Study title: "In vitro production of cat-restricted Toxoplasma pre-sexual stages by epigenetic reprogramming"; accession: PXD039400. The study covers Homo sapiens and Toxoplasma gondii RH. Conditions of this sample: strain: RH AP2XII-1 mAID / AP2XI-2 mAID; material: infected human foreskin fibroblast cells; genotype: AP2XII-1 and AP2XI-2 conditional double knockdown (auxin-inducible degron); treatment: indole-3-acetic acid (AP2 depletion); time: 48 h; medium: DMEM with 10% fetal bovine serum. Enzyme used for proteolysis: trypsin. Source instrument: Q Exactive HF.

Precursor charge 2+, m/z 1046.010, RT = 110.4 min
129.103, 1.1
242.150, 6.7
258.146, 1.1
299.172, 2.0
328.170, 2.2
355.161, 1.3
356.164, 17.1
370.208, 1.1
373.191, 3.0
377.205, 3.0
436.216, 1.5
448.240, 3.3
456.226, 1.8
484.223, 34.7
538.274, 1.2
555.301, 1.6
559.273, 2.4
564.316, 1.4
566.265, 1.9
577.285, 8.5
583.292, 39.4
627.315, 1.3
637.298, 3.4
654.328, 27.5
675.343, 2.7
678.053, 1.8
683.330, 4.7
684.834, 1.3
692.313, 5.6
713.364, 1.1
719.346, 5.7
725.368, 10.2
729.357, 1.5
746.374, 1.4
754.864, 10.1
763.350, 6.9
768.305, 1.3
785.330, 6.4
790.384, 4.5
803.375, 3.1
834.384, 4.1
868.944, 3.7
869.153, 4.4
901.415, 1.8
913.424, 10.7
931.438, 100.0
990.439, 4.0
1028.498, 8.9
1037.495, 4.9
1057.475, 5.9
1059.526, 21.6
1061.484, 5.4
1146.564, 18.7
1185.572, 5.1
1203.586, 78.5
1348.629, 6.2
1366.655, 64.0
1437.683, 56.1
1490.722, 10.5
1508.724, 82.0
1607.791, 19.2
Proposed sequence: C(+39.99)VIQVAAYGSKPAADEATEK, leaning, 70% / other, doubtful, 30%
Precursor neutral mass: 2090.005 Da
Assignments:
129.103, 1.1 y1-H2O+
242.150, 6.7 internal IQ
258.146, 1.1 y2-H2O+
299.172, 2.0 internal QVA
328.170, 2.2 a3+
355.161, 1.3 internal PAAD
356.164, 17.1 b3+
370.208, 1.1 internal QVAA
373.191, 3.0 unknown
377.205, 3.0 y3+
436.216, 1.5 internal YGSK
448.240, 3.3 y4+
456.226, 1.8 a4+
484.223, 34.7 b4+
538.274, 1.2 unknown
555.301, 1.6 unknown
559.273, 2.4 y5-H2O+
564.316, 1.4 unknown
566.265, 1.9 b5-NH3+
577.285, 8.5 y5+
583.292, 39.4 b5+
627.315, 1.3 unknown
637.298, 3.4 b6-NH3+
654.328, 27.5 b6+
675.343, 2.7 unknown
678.053, 1.8 unknown
683.330, 4.7 unknown
684.834, 1.3 unknown
692.313, 5.6 y6+
713.364, 1.1 unknown
719.346, 5.7 y14++
725.368, 10.2 b7+
729.357, 1.5 unknown
746.374, 1.4 unknown
754.864, 10.1 y15++
763.350, 6.9 y7+
768.305, 1.3 unknown
785.330, 6.4 unknown
790.384, 4.5 unknown
803.375, 3.1 unknown
834.384, 4.1 y8+
868.944, 3.7 unknown
869.153, 4.4 unknown
901.415, 1.8 unknown
913.424, 10.7 y9-H2O+
931.438, 100.0 y9+
990.439, 4.0 unknown
1028.498, 8.9 unknown
1037.495, 4.9 p-NH3++
1057.475, 5.9 unknown
1059.526, 21.6 y10+
1061.484, 5.4 unknown
1146.564, 18.7 y11+
1185.572, 5.1 y12-H2O+
1203.586, 78.5 y12+
1348.629, 6.2 y13-H2O+
1366.655, 64.0 y13+
1437.683, 56.1 y14+
1490.722, 10.5 y15-H2O+
1508.724, 82.0 y15+
1607.791, 19.2 y16+